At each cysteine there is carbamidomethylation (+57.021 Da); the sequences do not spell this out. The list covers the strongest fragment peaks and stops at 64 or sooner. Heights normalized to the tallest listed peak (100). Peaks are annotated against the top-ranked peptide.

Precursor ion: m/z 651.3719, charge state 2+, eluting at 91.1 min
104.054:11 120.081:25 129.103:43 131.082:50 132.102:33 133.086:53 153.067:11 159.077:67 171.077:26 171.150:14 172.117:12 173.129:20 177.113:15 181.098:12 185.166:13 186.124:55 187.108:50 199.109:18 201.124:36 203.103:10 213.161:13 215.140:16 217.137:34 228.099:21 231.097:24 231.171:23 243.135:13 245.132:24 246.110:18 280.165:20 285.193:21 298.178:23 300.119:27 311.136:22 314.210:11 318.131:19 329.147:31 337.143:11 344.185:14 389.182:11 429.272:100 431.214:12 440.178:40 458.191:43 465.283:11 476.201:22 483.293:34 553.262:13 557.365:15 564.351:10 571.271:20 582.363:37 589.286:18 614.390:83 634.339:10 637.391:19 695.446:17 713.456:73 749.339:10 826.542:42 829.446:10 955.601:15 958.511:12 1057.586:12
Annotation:
- y1 +L, 132.102
- y2 +V, 231.171
- y4 +PT, 429.272
- y5 +K, 557.365
- y6 +G, 614.390
- y7 +V, 713.456
- y8 +I, 826.542
- b2 +SA, 159.077
- b3 +S, 246.110
- b5 +TE, 476.201
- b6 +I, 589.286
- y2-H2O, 213.161
- y3-H2O, 314.210
- y7-H2O, 695.446
- b3-H2O, 228.099
- b4-H2O, 329.147
- b5-H2O, 458.191
- b6-H2O, 571.271
- a2, 131.082
- int TV-CO, 173.129
- int PT-H2O, 181.098
- int GK, 186.124
- int PT, 199.109
- int TV, 201.124
- int TE-CO, 203.103
- int EI-CO, 215.140
- int TE, 231.097
- int EI, 243.135
- int PTV-H2O, 280.165
- int VGK, 285.193
- int PTV, 298.178
- int STE-H2O, 300.119
- int STE, 318.131
- int TEI, 344.185
- int STEI, 431.214
Candidates, best first: {"SASTEIVGKPTVL": "99%"}
Modified residues: none
Formula: C57H100N14O20
Precursor error: +4.2 ppm
Bond coverage: 9 of 12
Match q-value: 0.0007
Protein match: D-3-phosphoglycerate dehydrogenase (AXG93_1333s1150, A0A176WQX5)
Protein positions: 81-93
Organism: Marchantia polymorpha
Cleavage: one end was not made by the enzyme
Stretches of unproven order: S1-A2, T4-E5, P10-T11

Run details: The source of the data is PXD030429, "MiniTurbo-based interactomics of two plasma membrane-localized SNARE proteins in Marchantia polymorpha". Origin (species): Marchantia polymorpha. Proteolytic enzyme: trypsin. Peptides were fragmented with HCD and the spectra were recorded on Q Exactive.